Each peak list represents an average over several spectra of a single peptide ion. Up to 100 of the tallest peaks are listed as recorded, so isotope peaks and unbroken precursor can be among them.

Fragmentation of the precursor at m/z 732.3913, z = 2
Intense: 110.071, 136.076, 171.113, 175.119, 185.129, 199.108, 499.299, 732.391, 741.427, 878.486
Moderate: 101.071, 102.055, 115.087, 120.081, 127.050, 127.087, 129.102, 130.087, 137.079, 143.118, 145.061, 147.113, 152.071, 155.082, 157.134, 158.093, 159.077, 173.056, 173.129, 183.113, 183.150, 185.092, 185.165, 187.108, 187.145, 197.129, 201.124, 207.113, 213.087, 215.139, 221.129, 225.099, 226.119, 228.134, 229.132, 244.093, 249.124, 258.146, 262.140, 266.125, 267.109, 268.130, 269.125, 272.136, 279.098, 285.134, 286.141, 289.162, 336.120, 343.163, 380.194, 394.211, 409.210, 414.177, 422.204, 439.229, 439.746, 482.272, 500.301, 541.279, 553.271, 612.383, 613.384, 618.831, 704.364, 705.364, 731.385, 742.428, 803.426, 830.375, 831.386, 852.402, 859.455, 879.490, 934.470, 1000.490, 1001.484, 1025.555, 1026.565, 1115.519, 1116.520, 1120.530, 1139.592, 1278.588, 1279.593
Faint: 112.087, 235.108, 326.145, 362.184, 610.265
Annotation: Imm-E 102.055 | Imm-H 110.071 | Imm-R-17 112.087 | Imm-F 120.081 | a2 143.118 | y1-17 158.093 | b2 171.113 | y1 175.119 | b3 228.134 | internal GPN 269.125 | y2-17 272.136 | y2 289.162 | internal GGPN 326.145 | b7^2 362.184 | internal HEI 380.194 | internal FHE 414.177 | b5-17 422.204 | b5 439.229 | y7^2 439.746 | y4-17 482.272 | y4 499.299 | y4 13C 500.301 | y5 612.383 | y5 13C 613.384 | y10^2 618.831 | precursor^2 732.391 | y6 741.427 | y6 13C 742.428 | b8 852.402 | y7 878.486 | y7 13C 879.490 | y8 1025.555 | y8 13C 1026.565 | y9 1139.592
Top hit: LGGPNFHEIPINR
P(correct): 0.99
PTMs: none | Molecular formula: C66H102N20O18 | Intensity explained: 38% | Residues the ladder does not order: L1-G2, P10-I11

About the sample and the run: Biological source: Escherichia coli. Fragment ions were generated by HCD.